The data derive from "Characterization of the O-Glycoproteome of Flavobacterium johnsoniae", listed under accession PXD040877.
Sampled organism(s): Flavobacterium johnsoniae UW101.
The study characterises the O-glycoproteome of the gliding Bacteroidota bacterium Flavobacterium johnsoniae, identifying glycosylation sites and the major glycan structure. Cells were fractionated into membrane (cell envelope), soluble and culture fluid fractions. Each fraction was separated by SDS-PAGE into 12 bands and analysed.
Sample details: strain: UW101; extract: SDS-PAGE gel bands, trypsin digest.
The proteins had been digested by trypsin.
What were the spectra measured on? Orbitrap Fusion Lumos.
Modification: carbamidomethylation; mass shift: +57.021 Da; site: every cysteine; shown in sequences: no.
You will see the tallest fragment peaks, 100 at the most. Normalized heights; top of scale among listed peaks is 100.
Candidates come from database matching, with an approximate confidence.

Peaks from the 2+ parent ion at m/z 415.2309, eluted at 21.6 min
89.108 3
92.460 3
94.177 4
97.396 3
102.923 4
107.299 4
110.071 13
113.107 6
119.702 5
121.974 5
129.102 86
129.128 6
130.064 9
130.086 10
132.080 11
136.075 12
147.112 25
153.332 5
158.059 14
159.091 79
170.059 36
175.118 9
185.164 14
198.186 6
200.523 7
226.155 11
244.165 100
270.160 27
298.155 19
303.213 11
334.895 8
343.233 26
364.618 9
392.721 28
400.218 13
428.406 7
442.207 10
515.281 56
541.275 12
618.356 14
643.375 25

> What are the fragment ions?
ion	m/z
y1	147.11
y2	244.17
y3	343.23
y5	515.28
y6	643.38
y1-H2O	129.10
y1-NH3	130.09
y2-H2O	226.16
b2-NH3	298.16
internal KGDV	400.22
W immonium	159.09

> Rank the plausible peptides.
{"WKGDVPK": 0.99}

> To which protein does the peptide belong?
Hypothetical lipoprotein (Fjoh_1918, A5FIL2), residues 174 to 180.

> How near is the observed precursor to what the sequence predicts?
-2.6 ppm, based on a calculated m/z of 415.2320.

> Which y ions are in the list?
y1, y2, y3, y5 and y6.